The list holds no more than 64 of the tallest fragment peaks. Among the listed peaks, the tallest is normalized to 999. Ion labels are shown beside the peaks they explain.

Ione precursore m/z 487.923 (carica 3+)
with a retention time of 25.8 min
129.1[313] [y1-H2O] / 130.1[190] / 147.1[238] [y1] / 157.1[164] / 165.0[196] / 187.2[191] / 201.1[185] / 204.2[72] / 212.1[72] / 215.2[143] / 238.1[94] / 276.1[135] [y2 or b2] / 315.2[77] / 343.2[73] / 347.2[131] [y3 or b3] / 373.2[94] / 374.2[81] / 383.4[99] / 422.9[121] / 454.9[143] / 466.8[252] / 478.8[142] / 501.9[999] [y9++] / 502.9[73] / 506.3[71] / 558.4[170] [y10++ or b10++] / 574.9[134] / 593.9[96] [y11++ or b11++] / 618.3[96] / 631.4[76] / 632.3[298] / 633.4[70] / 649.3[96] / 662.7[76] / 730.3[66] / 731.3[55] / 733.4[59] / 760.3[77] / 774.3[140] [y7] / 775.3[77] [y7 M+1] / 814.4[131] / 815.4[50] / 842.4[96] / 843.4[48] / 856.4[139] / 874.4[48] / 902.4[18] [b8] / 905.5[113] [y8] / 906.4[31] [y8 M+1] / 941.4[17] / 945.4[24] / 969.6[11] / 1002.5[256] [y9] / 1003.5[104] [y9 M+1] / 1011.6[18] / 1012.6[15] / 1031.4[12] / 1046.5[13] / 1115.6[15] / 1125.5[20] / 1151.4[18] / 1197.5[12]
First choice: M[+15.9949]QAIPMTLRGAEK [0.99]
Mods: oxidation on M1
Elemental formula: C61H108N18O19S2
Calculated monoisotopic mass: 1460.7480 Da
Intensity explained: 39%
Cleavages seen: 5 of 12
Observed mass: 1460.747 Da

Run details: The digest was prepared with trypsin. The spectra come from Orbitrap Fusion, and fragmentation was by HCD. Fragment m/z values are accurate only to about 0.5.